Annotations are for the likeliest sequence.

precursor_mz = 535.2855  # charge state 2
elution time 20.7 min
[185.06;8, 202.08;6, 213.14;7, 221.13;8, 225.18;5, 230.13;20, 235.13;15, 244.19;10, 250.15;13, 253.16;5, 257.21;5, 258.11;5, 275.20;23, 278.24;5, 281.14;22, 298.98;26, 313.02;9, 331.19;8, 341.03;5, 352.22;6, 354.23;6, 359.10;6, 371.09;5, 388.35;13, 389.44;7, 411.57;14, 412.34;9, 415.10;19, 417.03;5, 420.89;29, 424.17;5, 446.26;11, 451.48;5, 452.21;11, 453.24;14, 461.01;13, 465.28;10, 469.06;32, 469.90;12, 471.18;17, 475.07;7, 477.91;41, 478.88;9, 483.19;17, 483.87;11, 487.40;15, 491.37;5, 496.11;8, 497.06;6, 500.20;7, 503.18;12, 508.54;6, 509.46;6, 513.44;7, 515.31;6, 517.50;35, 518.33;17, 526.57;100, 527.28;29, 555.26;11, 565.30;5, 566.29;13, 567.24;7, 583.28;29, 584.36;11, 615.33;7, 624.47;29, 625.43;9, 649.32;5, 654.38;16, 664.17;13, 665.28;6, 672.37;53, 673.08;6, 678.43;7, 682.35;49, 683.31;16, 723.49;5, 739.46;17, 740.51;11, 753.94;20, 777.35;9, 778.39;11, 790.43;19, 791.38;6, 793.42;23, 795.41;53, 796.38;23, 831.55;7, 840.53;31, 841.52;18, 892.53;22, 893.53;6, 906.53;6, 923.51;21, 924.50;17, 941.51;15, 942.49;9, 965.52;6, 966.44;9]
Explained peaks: 275.20 y2 +KK, 388.35 y3 +L, 487.40 y4 +V, 244.19 y4++, 624.47 y5 +H, 739.46 y6 +D, 840.53 y7 +T, 420.89 y7++, 477.91 y8++ +N, 230.13 b2 +DN, 331.19 b3 +T, 446.26 b4 +D, 583.28 b5 +H, 682.35 b6 +V, 795.41 b7 +L, 923.51 b8 +K, 257.21 y2-H2O, 469.06 y8-H2O++, 213.14 b2-NH3, 565.30 b5-H2O, 777.35 b7-H2O, 778.39 b7-NH3, 906.53 b8-NH3, 202.08 a2, 526.57 prec-H2O++, 584.36 b5 isotope, 625.43 y5 isotope, 683.31 b6 isotope, 796.38 b7 isotope, 841.52 y7 isotope
Leading candidate: DNTDHVLKK, probability 0.99
Calculated mass: 1068.5564 Da | Precursor error: +0.1 ppm | Explained intensity: 45% | Bond coverage: 8 of 8 | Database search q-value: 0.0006 | Neutral mass: 1068.556 Da | Order not fixed by the main ion series: none

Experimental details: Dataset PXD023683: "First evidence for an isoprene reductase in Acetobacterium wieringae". Experimental condition: organism: enrichment culture (Acetobacterium wieringae and Comamonas sp.); material: cells; medium: H2/bicarbonate minimal medium; treatment: isoprene; time: 10 days. Protease: trypsin. Measured on Orbitrap Fusion Lumos (HCD). The fragment scans are low resolution (about ±0.5 m/z).